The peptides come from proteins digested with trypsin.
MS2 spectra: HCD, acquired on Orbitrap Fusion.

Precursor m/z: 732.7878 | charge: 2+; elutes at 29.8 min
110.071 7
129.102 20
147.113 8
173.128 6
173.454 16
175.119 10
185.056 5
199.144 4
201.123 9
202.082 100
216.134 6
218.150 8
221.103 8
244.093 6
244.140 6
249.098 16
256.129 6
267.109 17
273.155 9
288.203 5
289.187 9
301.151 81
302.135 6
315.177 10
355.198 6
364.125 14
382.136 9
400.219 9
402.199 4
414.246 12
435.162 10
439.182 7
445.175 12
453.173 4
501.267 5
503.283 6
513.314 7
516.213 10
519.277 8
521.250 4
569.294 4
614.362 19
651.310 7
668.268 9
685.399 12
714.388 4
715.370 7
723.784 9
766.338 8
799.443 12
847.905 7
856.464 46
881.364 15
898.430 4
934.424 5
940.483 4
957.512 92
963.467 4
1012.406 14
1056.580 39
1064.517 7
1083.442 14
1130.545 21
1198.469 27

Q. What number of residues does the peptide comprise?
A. 12 residues long.

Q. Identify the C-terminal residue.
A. Arginine (R).

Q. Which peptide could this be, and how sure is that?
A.
* EHDAMDDEEFAR 0.99

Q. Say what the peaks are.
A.
y10 1198.47
b2 267.11
b2-H2O 249.10
y7 881.36
b3-H2O 364.13
y9 1083.44
y8 1012.41
b4-H2O 435.16
y1 175.12
y11^2 668.27
b3 382.14
prec-H2O^2 723.78
y6 766.34
y5 651.31
Imm-H 110.07
b4 453.17

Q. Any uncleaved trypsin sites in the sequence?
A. Count: 0.

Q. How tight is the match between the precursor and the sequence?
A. Calc. m/z 732.7884, error -0.9 ppm.

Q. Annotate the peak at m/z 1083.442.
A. The identity of the m/z 1083.442 peak is y9: the last 9 residues (AMDDEEFAR), charge 1+.